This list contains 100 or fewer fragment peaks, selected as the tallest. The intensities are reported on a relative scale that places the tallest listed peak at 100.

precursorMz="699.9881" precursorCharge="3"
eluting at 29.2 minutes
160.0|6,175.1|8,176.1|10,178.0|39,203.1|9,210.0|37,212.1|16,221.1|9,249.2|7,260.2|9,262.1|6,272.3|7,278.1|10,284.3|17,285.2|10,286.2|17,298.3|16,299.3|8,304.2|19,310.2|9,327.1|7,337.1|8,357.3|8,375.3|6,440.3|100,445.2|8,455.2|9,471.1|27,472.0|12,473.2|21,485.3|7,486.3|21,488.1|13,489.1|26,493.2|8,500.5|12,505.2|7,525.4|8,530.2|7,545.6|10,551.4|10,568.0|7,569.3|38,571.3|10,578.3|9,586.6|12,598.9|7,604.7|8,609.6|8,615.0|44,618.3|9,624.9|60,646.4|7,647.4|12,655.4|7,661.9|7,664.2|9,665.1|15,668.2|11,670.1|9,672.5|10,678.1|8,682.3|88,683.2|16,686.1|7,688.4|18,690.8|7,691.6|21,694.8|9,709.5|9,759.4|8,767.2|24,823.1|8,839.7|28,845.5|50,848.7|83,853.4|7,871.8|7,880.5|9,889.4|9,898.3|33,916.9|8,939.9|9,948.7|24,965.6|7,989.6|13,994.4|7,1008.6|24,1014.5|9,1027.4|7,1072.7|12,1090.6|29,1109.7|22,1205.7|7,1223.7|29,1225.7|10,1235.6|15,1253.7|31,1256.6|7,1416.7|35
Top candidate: SDTVYDGHNTYYLEPAPR, very strong
Modified residues: none
Molecular formula: C93H132N24O32
Mass error: -0.7 ppm
Backbone bonds with an ion: 13 of 17
Neutral mass: 2096.942 Da
Residues the ladder does not order: S1-D2, G7-H8, P15-A16, P17-R18
Fragment annotation:
440.3  y4+
682.3  y6+
848.7  y14++
845.5  y7+
569.3  y5+
1416.7  b12+
898.3  y15++
1253.7  b11+
1223.7  y10+
1090.6  b10+
839.7  y14-H2O++
948.7  y16++
1008.6  y8+
767.2  y13++
1109.7  y9+
486.3  b9-H2O++
304.2  b3+
286.2  b3-H2O+
683.2  y6+ M+1
1235.6  b11-H2O+
989.6  b9+
551.4  y5-H2O+
709.5  y12++
203.1  b2+
618.3  b11-H2O++
1205.7  y10-H2O+
272.3  y2+
375.3  a4+

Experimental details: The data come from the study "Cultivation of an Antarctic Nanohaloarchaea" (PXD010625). Sample details: run type: fraction series; organism: Candidatus Nanohaloarchaeum antarcticus with Halorubrum lacusprofundi (enrichment co-culture); material: cells (whole cell protein extract); extract: SDS-PAGE gel slice, in-gel trypsin digest; fraction: gel slice above 315 kDa. Cleaved with trypsin. Tandem mass spectra were obtained on Orbitrap Fusion Lumos. Fragment masses are of low resolution, good to about 0.5 m/z.